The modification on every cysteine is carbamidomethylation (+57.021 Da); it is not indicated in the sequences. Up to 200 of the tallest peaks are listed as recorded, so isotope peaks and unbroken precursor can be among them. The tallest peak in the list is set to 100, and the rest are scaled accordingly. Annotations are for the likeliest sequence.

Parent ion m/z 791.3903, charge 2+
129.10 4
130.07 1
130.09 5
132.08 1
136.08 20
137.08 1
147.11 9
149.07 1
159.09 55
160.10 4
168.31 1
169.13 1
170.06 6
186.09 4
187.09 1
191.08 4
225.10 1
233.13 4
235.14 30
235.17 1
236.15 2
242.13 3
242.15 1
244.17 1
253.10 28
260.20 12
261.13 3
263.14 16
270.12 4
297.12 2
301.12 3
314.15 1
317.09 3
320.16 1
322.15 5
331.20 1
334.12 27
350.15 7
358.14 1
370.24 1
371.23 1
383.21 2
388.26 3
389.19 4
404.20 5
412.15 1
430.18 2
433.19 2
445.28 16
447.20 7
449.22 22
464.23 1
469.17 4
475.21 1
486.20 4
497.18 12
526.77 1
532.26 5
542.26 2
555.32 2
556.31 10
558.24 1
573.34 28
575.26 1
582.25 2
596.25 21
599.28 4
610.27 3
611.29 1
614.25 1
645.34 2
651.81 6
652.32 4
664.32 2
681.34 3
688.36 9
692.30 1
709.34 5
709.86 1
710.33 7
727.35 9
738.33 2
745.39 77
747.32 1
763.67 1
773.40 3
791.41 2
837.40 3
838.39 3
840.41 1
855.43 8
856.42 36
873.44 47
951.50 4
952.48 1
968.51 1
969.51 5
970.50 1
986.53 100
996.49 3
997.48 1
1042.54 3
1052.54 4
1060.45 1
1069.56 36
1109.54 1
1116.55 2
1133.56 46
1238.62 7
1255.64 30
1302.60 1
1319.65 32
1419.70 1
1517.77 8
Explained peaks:
* 147.11 = y1
* 260.20 = y2
* 388.26 = y3
* 445.28 = y4
* 573.34 = y5
* 688.36 = y6
* 745.39 = y7
* 873.44 = y8
* 986.53 = y9
* 1133.56 = y10
* 1319.65 = y11
* 263.14 = b2
* 449.22 = b3
* 596.25 = b4
* 709.34 = b5
* 837.40 = b6
* 129.10 = y1-H2O
* 130.09 = y1-NH3
* 370.24 = y3-H2O
* 371.23 = y3-NH3
* 556.31 = y5-NH3
* 855.43 = y8-H2O
* 856.42 = y8-NH3
* 968.51 = y9-H2O
* 969.51 = y9-NH3
* 1069.56 = y10-CH4SO
* 1116.55 = y10-NH3
* 1255.64 = y11-CH4SO
* 651.81 = y11-NH3^2
* 532.26 = b4-CH4SO
* 645.34 = b5-CH4SO
* 773.40 = b6-CH4SO
* 235.14 = a2
* 681.34 = a5
* 186.09 = QG internal
* 233.13 = M[Oxidation]L-CO internal
* 261.13 = M[Oxidation]L internal
* 301.12 = QGD internal
* 314.15 = QGQ internal
* 322.15 = YW-CO internal
* 334.12 = WM[Oxidation] internal
* 350.15 = YW internal
* 358.14 = GDQG internal
* 389.19 = M[Oxidation]LQ internal
* 447.20 = WM[Oxidation]L internal
* 497.18 = YWM[Oxidation] internal
* 575.26 = WM[Oxidation]LQ internal
* 610.27 = YWM[Oxidation]L internal
* 136.08 = Y immonium
* 159.09 = W immonium
* 137.08 = Y immonium M+1
* 160.10 = W immonium M+1
* 236.15 = a2 M+1
Proposed peptide: VYWM[Oxidation]LQGDQGQLK (prob. 0.99)
Theoretical neutral mass: 1580.7657 Da; Precursor mass error: +0.2 ppm; Bonds covered: 11 of 12; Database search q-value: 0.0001; Measured neutral mass: 1580.766 Da

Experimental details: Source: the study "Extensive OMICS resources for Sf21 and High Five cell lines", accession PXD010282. Species listed for the study: Spodoptera frugiperda and Trichoplusia ni. Cleavage enzyme: trypsin. These are deconvoluted peaks, so an ion of higher charge, the precursor included, can appear at its 1+ m/z.